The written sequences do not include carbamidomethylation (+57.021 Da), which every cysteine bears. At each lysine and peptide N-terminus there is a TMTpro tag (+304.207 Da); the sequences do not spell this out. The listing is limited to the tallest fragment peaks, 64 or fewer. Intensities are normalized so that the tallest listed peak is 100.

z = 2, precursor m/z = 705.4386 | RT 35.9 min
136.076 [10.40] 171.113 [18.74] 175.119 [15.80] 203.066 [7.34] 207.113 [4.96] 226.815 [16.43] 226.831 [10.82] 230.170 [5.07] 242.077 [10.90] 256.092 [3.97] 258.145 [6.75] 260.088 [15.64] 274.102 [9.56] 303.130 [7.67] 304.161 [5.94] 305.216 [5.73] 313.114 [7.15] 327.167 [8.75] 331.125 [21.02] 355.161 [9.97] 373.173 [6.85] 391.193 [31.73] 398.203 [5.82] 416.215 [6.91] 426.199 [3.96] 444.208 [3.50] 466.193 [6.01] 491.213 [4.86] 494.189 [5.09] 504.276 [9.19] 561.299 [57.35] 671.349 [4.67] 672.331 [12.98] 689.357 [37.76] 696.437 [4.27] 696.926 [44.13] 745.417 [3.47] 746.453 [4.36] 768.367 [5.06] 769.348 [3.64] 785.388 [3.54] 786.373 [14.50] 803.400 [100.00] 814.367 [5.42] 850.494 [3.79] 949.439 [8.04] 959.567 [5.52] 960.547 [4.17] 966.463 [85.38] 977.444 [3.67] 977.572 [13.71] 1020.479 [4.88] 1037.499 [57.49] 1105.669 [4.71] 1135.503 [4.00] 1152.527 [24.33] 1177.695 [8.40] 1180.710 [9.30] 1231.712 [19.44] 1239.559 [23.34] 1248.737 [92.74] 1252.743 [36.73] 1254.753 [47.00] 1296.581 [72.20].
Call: VRGEVNK (prob. 90%)
Modified residues: only the fixed ones; Monoisotopic mass: 1408.8647 Da; Bond coverage: 3 of 6; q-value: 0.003; Neutral mass: 1408.863 Da; Stretches of unproven order: V1-R2, G3-E4, V5-N6
Fragment ions: 305.216 (whole tag), 696.437 (p-H2O++), 696.926 (p-NH3++), 746.453 (b4+), 850.494 (y5+), 959.567 (b6+)

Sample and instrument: The proteins had been digested by trypsin. MS/MS acquired on Orbitrap Fusion Lumos.